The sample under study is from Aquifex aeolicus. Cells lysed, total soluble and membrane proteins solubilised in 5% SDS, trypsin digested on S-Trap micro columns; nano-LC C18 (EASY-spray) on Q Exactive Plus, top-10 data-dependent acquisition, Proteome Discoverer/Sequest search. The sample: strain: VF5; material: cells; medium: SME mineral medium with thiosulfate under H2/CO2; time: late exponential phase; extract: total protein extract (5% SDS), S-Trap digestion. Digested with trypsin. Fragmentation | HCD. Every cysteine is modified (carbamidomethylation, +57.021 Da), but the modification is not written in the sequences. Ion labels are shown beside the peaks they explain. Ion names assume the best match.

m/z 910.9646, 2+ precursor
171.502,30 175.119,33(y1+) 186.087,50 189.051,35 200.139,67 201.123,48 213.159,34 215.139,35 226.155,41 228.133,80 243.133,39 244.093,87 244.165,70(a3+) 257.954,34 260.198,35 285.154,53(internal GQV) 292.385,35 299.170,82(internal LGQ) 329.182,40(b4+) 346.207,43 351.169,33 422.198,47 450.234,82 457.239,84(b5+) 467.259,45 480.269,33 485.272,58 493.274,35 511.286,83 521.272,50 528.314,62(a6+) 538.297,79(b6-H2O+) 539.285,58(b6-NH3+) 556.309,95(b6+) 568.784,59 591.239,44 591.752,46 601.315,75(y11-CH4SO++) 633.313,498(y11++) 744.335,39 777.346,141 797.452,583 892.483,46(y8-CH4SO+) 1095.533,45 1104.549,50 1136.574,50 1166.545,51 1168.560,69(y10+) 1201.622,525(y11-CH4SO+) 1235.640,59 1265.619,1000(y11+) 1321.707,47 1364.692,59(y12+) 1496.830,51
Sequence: ASLGQVPPDLSSM[Oxidation]YLAR
Confidence in the match: good
Alternative assignments: none close
Mods: oxidation on M13
Chemical formula: C79H129N21O26S
Monoisotopic mass: 1819.9138 Da
Precursor error: +0.4 ppm
Explained intensity: 55%
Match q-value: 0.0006
From protein: Cytochrome c (cyc, O66458)
Protein positions: 134-150
Measured neutral mass: 1819.915 Da
Residues whose order the peaks leave open: A1-G4, P8-A16